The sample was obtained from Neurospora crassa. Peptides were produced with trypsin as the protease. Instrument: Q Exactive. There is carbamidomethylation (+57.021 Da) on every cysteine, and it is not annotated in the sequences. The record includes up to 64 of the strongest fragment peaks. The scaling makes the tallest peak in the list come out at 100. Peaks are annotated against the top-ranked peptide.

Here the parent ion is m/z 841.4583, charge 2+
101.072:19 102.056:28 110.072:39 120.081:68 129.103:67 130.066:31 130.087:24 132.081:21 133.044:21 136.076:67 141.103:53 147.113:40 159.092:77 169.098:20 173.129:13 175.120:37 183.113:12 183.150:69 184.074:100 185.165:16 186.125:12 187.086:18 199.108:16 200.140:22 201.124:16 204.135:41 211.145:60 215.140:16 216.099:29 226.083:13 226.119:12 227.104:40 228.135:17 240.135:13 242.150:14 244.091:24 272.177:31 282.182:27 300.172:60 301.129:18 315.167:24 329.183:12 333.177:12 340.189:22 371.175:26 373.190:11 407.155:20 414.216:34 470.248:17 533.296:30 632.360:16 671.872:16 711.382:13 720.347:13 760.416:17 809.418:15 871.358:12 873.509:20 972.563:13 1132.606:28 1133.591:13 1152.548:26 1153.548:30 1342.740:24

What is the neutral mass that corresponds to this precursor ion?
1680.902 Da, obtained as 2 × (m/z − 1.00728).

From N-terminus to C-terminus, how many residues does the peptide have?
It has 15 residues.

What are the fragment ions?
y1 147.113; y2 204.135; y3 333.177; y5 533.296; y6 632.360; y7 760.416; y8 873.509; y9 972.563; y10 1132.606; y12 1342.740; y12^2 671.872; b2 211.145; b3 340.189; b7 809.418; y1-H2O 129.103; y1-NH3 130.087; y2-H2O 186.125; y3-H2O 315.167; a2 183.150; internal PLC 371.175; internal LCV 373.190; internal PLCVIQ 711.382; imm(Q) 101.072; imm(E) 102.056; imm(C(cam)) 133.044

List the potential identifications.
LPEPLCVIQVSLEGK [99%]

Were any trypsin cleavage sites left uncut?
No missed cleavages.

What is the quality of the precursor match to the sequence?
Calculated m/z: 841.4633; error: -5.9 ppm.